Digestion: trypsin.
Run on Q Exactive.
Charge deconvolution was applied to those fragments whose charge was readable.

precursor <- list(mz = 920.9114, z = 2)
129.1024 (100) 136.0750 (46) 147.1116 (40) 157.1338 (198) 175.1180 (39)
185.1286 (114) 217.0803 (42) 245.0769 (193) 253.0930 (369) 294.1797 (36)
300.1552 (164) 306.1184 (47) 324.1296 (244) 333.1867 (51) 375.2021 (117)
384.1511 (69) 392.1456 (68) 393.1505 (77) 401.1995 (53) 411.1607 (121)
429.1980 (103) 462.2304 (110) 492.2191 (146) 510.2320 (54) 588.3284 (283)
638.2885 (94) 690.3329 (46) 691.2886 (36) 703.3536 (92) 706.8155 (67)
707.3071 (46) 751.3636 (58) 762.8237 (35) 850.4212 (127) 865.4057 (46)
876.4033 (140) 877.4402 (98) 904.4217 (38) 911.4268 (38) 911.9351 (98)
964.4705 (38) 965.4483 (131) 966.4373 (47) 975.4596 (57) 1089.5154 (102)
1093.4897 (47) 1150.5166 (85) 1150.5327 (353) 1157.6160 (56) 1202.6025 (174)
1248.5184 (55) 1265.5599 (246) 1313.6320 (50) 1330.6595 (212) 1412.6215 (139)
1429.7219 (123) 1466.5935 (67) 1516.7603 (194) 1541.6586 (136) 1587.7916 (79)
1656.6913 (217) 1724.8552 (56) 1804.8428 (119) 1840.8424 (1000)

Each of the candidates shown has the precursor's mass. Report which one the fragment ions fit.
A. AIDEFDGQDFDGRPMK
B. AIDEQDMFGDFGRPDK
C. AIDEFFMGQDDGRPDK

The answer is A. b and y ions that find a matching peak: 18 for A, 8 for B and 9 for C.

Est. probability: 99%
Marked peaks:
- 147.1116: y1
- 375.2021: y3
- 588.3284: y5
- 703.3536: y6
- 850.4212: y7
- 965.4483: y8
- 1093.4897: y9
- 1150.5327: y10
- 1265.5599: y11
- 1412.6215: y12
- 706.8155: y12^2
- 1541.6586: y13
- 1656.6913: y14
- 185.1286: b2
- 300.1552: b3
- 429.1980: b4
- 691.2886: b6
- 1466.5935: b13
- 129.1024: y1-18
- 1248.5184: y11-17
- 762.8237: y13-17^2
- 876.4033: y15-18^2
- 157.1338: a2
- 401.1995: a4
- 392.1456: int(DEF)